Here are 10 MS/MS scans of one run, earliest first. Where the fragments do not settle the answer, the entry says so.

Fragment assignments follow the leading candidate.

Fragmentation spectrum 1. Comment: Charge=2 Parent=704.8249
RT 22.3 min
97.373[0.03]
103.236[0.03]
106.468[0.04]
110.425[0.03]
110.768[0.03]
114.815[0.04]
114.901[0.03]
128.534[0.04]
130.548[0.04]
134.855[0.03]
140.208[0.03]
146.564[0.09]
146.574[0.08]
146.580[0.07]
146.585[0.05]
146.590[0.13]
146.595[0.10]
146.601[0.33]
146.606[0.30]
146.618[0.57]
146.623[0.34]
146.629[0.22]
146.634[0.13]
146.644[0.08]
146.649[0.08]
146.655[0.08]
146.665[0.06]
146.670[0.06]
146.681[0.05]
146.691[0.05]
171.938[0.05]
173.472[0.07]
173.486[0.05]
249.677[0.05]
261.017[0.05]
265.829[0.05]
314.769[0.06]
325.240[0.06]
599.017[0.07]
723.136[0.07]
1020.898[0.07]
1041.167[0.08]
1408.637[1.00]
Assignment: no peptide assigned

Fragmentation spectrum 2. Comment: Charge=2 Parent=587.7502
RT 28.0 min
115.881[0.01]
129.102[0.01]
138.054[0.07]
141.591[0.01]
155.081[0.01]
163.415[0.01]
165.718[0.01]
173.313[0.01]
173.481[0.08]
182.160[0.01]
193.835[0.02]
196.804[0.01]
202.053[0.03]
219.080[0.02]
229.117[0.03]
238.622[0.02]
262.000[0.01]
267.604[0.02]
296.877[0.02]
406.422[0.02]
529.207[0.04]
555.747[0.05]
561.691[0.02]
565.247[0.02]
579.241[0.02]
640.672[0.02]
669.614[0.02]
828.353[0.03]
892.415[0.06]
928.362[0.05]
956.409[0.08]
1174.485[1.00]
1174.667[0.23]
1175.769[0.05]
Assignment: no peptide assigned

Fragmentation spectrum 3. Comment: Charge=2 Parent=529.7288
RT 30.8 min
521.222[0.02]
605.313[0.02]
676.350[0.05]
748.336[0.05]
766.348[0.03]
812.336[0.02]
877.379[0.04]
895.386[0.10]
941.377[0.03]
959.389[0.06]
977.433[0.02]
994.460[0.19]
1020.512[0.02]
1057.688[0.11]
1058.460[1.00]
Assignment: not identified

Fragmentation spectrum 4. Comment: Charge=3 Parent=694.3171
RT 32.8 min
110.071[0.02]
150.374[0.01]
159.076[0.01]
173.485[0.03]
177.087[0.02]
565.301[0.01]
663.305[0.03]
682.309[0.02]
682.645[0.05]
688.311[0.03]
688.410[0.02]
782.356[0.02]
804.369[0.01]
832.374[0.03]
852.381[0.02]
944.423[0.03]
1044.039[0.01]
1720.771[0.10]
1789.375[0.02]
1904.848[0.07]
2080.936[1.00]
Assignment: unassigned

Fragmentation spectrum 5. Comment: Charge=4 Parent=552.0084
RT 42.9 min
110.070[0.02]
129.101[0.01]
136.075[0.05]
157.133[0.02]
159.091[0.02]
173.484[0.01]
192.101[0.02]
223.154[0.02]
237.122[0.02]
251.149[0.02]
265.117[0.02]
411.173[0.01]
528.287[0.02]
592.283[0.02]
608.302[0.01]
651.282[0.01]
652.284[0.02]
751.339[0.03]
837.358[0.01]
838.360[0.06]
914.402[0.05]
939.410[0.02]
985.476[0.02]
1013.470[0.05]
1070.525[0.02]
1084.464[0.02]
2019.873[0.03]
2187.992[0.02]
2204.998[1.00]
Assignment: unidentified

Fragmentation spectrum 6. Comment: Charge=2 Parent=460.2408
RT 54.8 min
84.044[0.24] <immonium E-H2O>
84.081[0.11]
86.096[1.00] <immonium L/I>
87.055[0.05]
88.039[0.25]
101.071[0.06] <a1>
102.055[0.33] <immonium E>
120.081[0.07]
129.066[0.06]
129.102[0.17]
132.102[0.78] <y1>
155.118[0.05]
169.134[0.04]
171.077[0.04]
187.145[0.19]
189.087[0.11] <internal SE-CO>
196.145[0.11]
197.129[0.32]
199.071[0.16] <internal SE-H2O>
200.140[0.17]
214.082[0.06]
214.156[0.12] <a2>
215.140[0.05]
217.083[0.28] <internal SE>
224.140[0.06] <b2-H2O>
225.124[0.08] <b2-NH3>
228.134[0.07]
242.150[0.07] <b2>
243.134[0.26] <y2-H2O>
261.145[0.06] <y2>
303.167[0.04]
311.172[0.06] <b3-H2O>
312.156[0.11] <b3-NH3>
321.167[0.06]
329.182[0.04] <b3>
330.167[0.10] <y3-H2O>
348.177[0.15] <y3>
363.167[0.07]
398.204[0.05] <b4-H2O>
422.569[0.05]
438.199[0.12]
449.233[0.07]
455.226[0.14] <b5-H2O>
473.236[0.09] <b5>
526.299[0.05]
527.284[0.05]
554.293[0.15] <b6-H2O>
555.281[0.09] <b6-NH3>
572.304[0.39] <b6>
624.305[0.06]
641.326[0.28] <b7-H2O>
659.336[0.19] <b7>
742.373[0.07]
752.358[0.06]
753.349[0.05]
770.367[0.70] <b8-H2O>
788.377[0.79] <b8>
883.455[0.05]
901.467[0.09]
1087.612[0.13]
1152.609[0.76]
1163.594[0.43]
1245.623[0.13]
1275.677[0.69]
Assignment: QLSSGVSEI, probability 0.95
Modified residues: none
Elemental formula: C38H66N10O16
Explained intensity: 59%
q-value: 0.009

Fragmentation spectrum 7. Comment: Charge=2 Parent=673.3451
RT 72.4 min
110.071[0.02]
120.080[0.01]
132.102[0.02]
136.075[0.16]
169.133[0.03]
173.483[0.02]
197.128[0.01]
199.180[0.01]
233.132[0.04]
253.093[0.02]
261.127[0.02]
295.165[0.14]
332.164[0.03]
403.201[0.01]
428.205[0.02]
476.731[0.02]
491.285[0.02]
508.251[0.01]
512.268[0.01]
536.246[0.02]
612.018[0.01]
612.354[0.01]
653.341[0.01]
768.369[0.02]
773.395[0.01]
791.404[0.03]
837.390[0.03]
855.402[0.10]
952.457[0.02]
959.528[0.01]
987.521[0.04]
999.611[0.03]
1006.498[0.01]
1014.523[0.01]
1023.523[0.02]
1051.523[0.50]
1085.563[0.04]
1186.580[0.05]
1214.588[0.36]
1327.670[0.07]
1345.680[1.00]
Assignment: no confident match

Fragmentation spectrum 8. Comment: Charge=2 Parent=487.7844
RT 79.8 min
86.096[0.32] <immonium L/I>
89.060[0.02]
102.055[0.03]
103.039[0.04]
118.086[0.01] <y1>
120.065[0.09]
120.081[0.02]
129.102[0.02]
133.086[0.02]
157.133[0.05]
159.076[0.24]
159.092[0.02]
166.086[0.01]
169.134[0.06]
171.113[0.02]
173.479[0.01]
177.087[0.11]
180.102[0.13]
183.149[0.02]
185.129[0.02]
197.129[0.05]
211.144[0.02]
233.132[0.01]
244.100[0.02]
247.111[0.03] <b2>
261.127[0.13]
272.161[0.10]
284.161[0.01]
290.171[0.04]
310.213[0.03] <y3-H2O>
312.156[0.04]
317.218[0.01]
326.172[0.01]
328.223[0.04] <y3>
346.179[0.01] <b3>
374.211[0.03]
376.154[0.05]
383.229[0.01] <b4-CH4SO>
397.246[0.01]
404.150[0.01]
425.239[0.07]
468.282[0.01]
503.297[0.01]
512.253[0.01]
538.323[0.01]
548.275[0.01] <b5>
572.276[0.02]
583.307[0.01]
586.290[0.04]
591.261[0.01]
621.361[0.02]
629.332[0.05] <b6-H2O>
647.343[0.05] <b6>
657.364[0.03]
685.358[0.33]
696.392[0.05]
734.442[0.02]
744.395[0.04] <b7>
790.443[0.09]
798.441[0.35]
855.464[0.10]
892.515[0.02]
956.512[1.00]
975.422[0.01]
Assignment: VM(ox)VTTVPLV, probability 0.90
Modified residues: oxidation on M2
Elemental formula: C44H79N9O13S
Explained intensity: 14%
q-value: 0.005

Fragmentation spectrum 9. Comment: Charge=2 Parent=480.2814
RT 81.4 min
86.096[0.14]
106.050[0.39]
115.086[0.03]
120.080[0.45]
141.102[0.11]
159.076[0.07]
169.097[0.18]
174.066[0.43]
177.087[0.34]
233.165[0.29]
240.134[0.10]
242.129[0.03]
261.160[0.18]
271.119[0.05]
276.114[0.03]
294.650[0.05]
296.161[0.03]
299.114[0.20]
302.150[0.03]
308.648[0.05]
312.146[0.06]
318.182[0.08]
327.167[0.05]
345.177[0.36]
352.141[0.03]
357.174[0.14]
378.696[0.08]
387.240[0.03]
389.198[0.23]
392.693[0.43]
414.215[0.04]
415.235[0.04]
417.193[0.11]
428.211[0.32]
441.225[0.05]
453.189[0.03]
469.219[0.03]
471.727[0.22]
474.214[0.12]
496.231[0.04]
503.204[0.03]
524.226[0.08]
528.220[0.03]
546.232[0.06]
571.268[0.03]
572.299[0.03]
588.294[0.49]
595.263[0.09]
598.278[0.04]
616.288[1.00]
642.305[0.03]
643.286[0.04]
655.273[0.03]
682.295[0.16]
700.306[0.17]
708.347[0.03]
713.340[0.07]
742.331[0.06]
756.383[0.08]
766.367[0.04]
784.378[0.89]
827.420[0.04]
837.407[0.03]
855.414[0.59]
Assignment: no confident match

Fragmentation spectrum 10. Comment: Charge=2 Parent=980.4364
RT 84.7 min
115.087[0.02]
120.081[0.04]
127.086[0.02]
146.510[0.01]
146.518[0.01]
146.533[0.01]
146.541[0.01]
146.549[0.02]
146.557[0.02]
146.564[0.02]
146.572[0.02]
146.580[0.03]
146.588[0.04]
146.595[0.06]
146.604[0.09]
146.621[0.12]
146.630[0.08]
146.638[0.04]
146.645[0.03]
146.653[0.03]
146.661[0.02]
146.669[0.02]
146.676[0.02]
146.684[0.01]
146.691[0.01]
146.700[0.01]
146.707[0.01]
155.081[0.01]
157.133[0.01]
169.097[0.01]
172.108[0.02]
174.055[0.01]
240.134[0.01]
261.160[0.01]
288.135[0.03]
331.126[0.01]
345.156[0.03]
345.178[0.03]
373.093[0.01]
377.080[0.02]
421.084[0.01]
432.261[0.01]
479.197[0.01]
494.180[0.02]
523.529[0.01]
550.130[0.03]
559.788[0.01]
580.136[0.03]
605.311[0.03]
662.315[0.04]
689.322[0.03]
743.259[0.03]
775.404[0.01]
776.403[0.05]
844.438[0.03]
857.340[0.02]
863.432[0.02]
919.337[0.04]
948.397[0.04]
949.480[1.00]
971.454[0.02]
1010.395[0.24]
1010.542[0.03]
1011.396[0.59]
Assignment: none found

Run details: Species: Homo sapiens. The sample: run type: fraction series; strain: SK-N-MC expressing HLA-A*02:01; material: cells; health: Ewing sarcoma; treatment: untreated; extract: HLA class I peptides (bb7.2 immunoprecipitation); fraction: 5. A protease was not used on the sample before the peptides were measured. MS/MS acquired on Orbitrap Fusion.